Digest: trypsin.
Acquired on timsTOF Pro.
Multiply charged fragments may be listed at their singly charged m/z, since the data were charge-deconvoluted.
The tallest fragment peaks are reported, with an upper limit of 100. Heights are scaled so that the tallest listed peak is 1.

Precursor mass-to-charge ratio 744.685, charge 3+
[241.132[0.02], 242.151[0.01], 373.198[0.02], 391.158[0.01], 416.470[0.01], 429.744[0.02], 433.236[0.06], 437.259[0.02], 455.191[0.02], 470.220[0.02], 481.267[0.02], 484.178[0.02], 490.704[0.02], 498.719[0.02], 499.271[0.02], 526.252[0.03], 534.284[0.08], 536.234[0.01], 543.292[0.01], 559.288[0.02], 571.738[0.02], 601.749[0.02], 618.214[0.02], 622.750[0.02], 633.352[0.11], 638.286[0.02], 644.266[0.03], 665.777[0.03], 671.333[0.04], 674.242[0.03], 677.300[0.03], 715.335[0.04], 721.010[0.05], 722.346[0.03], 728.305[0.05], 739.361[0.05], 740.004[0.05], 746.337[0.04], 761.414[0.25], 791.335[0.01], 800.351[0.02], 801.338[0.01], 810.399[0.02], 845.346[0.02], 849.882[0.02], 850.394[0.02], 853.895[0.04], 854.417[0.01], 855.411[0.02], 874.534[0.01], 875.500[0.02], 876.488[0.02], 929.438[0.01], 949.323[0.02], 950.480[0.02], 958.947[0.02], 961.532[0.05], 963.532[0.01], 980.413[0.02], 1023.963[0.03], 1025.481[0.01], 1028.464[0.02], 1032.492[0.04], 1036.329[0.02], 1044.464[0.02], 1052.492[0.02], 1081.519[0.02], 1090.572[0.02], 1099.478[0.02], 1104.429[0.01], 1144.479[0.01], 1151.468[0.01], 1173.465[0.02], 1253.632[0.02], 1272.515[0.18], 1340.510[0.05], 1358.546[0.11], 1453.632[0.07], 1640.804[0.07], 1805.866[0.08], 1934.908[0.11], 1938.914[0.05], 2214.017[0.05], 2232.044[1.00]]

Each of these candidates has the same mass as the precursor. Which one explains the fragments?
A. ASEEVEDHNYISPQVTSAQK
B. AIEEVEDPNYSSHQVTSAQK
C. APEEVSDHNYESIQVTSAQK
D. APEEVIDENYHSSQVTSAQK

C = APEEVSDHNYESIQVTSAQK.

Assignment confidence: confident
Fragment matches:
- 433.236: y4
- 534.284: y5
- 633.352: y6
- 761.414: y7
- 961.532: y9
- 481.267: y9++
- 1090.572: y10
- 1253.632: y11
- 810.399: y14++
- 853.895: y15++
- 1805.866: y16
- 1934.908: y17
- 1032.492: y18++
- 526.252: b5
- 728.305: b7
- 571.738: b10++
- 1358.546: b12
- 800.351: b14++
- 849.882: b15++
- 958.947: y17-H2O++
- 1023.963: y18-NH3++
- 1453.632: b13-H2O
- 791.335: b14-H2O++
- 2232.044: parent